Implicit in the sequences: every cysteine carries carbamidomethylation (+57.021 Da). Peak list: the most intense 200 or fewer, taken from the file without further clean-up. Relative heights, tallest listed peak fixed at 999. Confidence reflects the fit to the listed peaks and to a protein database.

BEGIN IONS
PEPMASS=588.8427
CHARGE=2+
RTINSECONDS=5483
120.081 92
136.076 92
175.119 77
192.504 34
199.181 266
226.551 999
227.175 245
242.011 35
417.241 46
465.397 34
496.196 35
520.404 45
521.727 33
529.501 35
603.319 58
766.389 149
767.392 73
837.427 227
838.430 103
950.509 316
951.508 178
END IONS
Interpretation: LLLAYWLER 99%
Modifications: none; Precursor error: +0.5 ppm; Bond coverage: 6 of 8; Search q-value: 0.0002; Measured neutral mass: 1175.671 Da; Order not shown by the fragments: L7-E8
Explained peaks: 950.51 y7, 199.18 a2, 227.18 b2, 837.43 y6, 951.51 y7 isotope, 766.39 y5, 838.43 y6 isotope, 136.08 imm. Y, 175.12 y1, 767.39 y5 isotope, 603.32 y4, 417.24 y3

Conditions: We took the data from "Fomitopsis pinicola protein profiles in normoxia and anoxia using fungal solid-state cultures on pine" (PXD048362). The sample was sourced from Fomitopsis pinicola. Protease: trypsin. Acquisition was done on Orbitrap Exploris 480.